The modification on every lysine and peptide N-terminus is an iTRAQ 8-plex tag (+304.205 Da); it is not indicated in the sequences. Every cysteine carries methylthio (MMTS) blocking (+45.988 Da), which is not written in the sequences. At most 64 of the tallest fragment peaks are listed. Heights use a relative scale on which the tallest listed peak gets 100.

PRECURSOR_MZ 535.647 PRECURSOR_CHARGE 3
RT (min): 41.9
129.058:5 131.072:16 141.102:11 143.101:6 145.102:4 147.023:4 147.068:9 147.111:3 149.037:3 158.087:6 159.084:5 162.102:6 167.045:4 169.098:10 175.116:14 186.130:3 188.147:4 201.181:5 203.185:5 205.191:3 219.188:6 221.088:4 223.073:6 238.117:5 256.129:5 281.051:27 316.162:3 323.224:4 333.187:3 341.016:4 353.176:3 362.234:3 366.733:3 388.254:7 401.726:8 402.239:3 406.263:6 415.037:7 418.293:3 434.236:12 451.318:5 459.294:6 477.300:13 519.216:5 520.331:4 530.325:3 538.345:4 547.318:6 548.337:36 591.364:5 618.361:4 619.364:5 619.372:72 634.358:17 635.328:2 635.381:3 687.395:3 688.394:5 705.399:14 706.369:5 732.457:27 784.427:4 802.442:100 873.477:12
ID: TAAALAPASLTSAR
How sure: 99%
Formula: C62[13C]7H121N20[15N]O22 | Bond coverage: 12 of 13 | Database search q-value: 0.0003
Fragment ions:
802.442 y8
619.372 b4
548.337 b3
732.457 b5
634.358 y6
705.399 y7
175.116 y1
477.300 b2
873.477 y9
434.236 y4
141.102 internal-AP-CO
169.098 internal-AP
401.726 y8^2
547.318 y5
459.294 b2-H2O
406.263 b1
256.129 internal-PAS
238.117 internal-PAS-H2O
520.331 a3
784.427 y8-H2O
333.187 y3
530.325 b3-H2O
316.162 y3-NH3

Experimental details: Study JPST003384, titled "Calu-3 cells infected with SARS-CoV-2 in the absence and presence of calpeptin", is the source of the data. Source organism: Homo sapiens. The protease here was trypsin. The instrument used was TripleTOF 5600.